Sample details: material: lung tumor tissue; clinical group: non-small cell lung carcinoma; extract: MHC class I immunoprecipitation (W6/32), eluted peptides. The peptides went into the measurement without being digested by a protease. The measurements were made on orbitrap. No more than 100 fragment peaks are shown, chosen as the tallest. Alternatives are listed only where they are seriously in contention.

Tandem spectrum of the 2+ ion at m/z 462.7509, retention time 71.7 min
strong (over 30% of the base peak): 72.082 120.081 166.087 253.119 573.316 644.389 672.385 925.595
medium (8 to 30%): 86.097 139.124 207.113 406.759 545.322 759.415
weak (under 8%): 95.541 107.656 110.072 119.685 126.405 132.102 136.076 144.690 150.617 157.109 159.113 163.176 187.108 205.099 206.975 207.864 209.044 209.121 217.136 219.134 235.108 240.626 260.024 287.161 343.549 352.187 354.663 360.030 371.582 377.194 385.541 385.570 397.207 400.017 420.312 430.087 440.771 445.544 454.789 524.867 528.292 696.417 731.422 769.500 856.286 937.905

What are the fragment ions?
166.087 is y1 +F, 253.119 is y2 +S, 352.187 is y3 +V, 377.194 is b3 +RYG, 573.316 is b5 +PV, 287.161 is b5²⁺, 672.385 is b6 +V, 759.415 is b7 +S, 235.108 is y2-H2O, 545.322 is a5, 644.389 is a6, 731.422 is a7, 159.113 is int(VS-CO), 187.108 is int(VS), 72.082 is imm. V, 120.081 is imm. F, 136.076 is imm. Y

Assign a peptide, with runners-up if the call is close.
* RYGPVVSF (95%)

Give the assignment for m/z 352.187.
The signal at m/z 352.187 is annotated y3: the last 3 residues (VSF), charge 1+.

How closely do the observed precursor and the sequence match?
Calc. m/z 462.7505, error +0.8 ppm.

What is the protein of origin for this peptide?
Cytochrome P450 20A1 (CYP20A1, Q6UW02), residues 64 to 71.

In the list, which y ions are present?
y1, y2 and y3.